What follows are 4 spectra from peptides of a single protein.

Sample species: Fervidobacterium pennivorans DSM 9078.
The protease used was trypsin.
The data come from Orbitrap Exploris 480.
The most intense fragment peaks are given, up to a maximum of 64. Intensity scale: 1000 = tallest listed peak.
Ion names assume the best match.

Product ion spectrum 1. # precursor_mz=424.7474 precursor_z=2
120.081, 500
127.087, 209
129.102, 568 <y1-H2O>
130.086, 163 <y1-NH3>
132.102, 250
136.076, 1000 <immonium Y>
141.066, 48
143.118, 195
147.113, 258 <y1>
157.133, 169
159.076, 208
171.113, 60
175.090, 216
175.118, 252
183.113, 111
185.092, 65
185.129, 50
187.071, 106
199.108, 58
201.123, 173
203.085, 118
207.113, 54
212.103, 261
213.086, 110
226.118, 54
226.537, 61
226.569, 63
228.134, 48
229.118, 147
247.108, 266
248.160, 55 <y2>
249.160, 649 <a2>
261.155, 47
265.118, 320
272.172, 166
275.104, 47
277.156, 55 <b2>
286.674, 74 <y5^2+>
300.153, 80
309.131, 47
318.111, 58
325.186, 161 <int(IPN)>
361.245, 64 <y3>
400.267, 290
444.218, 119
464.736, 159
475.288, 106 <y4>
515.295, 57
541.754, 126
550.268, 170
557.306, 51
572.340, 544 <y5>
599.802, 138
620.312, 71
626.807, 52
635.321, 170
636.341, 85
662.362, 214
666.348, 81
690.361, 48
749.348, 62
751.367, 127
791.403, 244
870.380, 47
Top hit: YIPNLTK (confidence 0.98)

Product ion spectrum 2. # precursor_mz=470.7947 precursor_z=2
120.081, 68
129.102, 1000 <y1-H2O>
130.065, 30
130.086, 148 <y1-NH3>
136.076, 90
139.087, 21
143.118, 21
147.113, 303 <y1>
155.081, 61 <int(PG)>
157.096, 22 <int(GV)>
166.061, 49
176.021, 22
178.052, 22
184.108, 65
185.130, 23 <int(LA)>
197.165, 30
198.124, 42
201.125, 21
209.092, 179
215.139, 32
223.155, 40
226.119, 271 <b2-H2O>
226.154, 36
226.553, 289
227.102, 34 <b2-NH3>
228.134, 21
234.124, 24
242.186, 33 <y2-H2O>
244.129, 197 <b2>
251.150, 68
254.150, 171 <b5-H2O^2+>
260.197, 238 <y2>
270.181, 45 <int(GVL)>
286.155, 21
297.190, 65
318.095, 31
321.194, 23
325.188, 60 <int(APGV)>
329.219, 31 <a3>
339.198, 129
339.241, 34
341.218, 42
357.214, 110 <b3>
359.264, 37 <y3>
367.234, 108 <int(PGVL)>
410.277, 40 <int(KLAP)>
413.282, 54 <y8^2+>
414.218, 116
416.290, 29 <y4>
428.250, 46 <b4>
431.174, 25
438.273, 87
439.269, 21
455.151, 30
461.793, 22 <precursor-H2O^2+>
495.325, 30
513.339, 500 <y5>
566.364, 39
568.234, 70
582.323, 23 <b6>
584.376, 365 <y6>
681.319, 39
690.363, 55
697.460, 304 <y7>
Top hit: DKLAPGVLK (confidence 0.99)

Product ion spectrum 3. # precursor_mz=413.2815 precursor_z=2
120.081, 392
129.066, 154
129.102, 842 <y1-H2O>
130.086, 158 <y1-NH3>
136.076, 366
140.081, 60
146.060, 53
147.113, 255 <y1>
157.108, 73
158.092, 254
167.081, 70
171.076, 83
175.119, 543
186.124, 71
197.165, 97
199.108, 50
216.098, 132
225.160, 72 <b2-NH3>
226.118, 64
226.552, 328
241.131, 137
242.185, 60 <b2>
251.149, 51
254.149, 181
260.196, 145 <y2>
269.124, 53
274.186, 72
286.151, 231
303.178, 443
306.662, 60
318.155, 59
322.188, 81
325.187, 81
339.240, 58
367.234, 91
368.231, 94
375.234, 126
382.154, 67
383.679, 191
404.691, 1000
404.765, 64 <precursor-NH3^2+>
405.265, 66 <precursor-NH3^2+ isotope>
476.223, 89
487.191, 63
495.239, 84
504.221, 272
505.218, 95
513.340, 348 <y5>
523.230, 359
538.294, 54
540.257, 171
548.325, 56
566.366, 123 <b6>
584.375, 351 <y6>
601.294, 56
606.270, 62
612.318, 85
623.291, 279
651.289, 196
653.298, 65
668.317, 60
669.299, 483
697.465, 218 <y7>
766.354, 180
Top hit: KLAPGVLK (confidence 0.98)

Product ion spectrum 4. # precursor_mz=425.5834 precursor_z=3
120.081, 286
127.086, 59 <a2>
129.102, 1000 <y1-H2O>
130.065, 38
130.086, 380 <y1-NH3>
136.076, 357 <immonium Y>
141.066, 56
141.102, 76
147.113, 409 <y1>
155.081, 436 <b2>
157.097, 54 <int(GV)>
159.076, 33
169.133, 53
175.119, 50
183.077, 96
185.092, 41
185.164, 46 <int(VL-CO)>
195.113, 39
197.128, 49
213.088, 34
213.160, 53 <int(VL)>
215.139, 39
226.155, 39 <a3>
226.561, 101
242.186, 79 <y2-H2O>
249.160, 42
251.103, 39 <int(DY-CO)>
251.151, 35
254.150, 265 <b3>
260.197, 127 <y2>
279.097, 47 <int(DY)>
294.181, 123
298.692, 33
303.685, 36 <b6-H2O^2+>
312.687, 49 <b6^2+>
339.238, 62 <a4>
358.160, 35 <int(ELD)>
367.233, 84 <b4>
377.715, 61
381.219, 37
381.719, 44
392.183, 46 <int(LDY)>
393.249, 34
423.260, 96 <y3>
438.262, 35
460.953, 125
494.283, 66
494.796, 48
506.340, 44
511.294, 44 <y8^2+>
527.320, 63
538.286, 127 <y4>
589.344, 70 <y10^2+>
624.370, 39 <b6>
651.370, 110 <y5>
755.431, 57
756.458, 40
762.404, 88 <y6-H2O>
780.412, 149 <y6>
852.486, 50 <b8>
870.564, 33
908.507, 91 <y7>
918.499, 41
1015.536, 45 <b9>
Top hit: PGVLKELDYLK (confidence 0.99)

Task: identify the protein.
ABC-type transport system, periplasmic component/surface lipoprotein (Ferpe_0004, H9U9H4).

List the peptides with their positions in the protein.
YIPNLTK (66-72), DKLAPGVLK (323-331), KLAPGVLK (324-331), PGVLKELDYLK (327-337).

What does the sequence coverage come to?
6%, that is 22 of 366 residues.